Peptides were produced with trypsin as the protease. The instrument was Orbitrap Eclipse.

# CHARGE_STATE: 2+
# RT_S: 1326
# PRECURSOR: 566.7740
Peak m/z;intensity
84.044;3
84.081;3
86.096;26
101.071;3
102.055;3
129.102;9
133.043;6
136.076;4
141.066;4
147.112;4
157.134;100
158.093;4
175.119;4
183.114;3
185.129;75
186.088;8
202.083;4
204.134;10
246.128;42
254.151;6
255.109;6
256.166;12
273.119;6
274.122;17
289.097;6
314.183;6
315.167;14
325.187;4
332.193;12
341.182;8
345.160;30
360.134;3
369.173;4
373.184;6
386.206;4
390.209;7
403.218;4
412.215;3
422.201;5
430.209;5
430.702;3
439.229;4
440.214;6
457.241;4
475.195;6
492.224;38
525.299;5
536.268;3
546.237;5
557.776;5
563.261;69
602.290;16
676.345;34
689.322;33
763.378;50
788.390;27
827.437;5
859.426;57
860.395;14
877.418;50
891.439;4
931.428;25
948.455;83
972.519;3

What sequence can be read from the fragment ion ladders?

At charge 2+, a precursor m/z of 566.7740 gives a neutral mass of 1131.533 Da.

y ladder (C-terminus first), start = water + proton (19.018):
y1 175.119: +156.101 = R
y3 390.209: +215.090 = maybe N + T, or Q + S; order not shown
y5 602.290: +212.081 = maybe D + P; order not shown
y6 689.322: +87.032 = S
y7 788.390: +99.068 = V
y8 859.426: +71.036 = A
y9 972.519: +113.093 = L/I
Last y ion to whole peptide (MH+): 160.02 = C(+57.02)

b series, N-terminal residue first, counted from a proton (1.007):
b2 274.122: +273.115 = maybe C(+57.02) + L/I, or S + W; order not shown
b3 345.160: +71.038 = A

That gives C[+57.0215]LAVS[212.081 Da][215.090 Da]R; these steps do not settle the rest. Each L may be isoleucine.

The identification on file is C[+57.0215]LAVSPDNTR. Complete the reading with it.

212.081 = PD (calculated 212.080)
215.090 = NT (calculated 215.091)
Peptide mass: 1131.534 Da (calculated).

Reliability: 0.99
Interpreted peaks:
86.096,imm L/I
133.043,a1
158.093,y1-NH3
175.119,y1
246.128,a2
274.122,b2
345.160,b3
373.184,y3-NH3
390.209,y3
602.290,y5
689.322,y6
788.390,y7
859.426,y8
972.519,y9